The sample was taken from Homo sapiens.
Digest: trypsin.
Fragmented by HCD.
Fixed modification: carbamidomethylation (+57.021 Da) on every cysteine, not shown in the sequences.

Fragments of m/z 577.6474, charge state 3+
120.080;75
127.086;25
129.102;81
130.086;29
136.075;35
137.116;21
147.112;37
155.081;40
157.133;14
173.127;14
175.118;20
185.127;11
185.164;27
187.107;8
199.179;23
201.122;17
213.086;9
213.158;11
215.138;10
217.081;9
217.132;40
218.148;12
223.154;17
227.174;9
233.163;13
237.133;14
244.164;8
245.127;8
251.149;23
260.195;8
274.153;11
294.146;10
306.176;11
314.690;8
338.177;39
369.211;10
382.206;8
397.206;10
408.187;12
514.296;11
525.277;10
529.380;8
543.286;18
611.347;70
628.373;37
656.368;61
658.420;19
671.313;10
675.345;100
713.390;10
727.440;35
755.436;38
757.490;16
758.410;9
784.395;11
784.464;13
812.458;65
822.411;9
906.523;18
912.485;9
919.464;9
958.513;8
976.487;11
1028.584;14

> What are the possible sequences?
GRELSLVGPFPGLNM[Oxidation]K, 0.99

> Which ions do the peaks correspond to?
y1 +K: 147.112
y2 +M[Oxidation]: 294.146
y3 +N: 408.187
y6 +PGL: 675.345
y6(2+): 338.177
y7 +F: 822.411
y8 +P: 919.464
y9 +G: 976.487
b5: 543.286
b6 +L: 656.368
b7 +V: 755.436
b8 +G: 812.458
y1-H2O: 129.102
y1-NH3: 130.086
y5-CH4SO: 514.296
y6-CH4SO: 611.347
y6-CH4SO(2+): 306.176
y7-CH4SO: 758.410
y9-CH4SO: 912.485
b5-H2O: 525.277
b15-NH3(2+): 784.395
a6: 628.373
a7: 727.440
a8: 784.464
int PGLN: 382.206
imm(F): 120.080

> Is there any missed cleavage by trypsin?
1 in total, after R2.

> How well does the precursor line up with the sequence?
The calculated value is m/z 577.6468, and the resulting error is +1.1 ppm.